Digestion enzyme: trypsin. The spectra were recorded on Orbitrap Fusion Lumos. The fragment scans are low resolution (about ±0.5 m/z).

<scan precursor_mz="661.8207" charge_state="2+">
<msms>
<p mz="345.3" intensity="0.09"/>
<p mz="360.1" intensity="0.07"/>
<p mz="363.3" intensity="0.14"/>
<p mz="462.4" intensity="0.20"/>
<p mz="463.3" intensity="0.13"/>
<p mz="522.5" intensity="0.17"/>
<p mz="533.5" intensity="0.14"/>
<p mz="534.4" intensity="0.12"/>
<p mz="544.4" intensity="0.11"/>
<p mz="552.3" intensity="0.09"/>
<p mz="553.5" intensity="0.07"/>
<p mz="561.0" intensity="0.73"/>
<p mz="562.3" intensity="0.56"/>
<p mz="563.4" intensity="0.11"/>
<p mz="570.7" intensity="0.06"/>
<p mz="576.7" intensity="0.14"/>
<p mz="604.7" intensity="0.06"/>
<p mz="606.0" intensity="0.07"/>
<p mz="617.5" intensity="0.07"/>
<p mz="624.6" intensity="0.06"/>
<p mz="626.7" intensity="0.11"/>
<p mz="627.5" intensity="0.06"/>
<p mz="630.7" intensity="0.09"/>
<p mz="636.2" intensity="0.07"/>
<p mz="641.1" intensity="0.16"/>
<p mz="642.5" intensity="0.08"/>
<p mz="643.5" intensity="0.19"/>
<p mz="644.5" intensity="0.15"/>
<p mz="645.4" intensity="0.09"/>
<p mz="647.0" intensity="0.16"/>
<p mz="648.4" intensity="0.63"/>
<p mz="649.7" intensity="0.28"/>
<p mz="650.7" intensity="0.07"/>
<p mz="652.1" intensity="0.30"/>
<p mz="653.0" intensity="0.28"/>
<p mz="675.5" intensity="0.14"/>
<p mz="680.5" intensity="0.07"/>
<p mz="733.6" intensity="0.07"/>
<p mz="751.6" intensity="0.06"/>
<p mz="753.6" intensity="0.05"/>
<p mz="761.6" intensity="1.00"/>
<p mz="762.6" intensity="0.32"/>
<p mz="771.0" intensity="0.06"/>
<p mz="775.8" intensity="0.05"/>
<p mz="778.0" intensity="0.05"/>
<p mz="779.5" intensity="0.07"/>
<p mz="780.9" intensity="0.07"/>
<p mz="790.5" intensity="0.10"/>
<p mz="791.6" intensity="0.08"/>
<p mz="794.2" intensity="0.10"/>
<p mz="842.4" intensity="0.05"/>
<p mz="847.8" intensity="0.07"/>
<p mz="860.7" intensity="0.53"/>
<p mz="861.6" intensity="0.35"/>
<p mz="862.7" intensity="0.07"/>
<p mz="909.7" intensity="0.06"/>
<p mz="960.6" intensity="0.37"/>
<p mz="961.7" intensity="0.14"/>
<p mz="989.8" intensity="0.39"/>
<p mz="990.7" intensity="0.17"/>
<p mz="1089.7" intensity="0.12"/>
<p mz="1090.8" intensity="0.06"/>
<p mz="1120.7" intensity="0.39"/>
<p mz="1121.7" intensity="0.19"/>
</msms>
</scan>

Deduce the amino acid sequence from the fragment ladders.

At charge 2+, a precursor m/z of 661.8207 gives a neutral mass of 1321.627 Da.

Start at 19.018 (water plus a proton) and follow the y series from the C-terminus:
y(n) 363.3: +344.3 = a gap, not read here
y(n) 462.4: +99.1 = V
y(n) 533.5: +71.1 = A
y(n) 648.4: +114.9 = D
y(n) 761.6: +113.2 = L/I
y(n) 860.7: +99.1 = V
y(n) 989.8: +129.1 = E
y(n) 1120.7: +130.9 = M
Interval from the last y ion to the full peptide (MH+): 201.9 = maybe A + M, or C + V, or D + S, or T + T; order not shown

For the b series, read from the N-terminus and start from a proton (1.007):
b(n) 562.3: +561.3 = a gap, not read here
b(n) 675.5: +113.2 = L/I
b(n) 790.5: +115.0 = D
b(n) 960.6: +170.1 = maybe A + V, or G + L/I; order not shown
b(n) 1089.7: +129.1 = E
Subtracting water and the last b ion from MH+: 214.9 = maybe K/Q + S, or N + T; order not shown

So far the sequence reads (201.9 Da)MEVLDAVE(214.9 Da), with masses in place of the unread parts. Leu and Ile weigh the same, so both are written L.

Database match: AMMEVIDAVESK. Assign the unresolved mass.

201.9 = AM (calculated 202.078)
214.9 = SK (calculated 215.127)
Total: 1321.626 Da calculated, 1321.627 Da from the precursor.

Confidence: near certain
Peak identities: 363.3 (y3) | 462.4 (y4) | 533.5 (y5) | 648.4 (y6) | 761.6 (y7) | 860.7 (y8) | 989.8 (y9) | 1120.7 (y10) | 561.0 (y10++) | 626.7 (y11++) | 562.3 (b5) | 675.5 (b6) | 790.5 (b7) | 960.6 (b9) | 1089.7 (b10) | 345.3 (y3-H2O) | 544.4 (b5-H2O) | 563.4 (b5 isotope) | 762.6 (y7 isotope) | 961.7 (b9 isotope) | 990.7 (y9 isotope) | 1090.8 (b10 isotope) | 1121.7 (y10 isotope)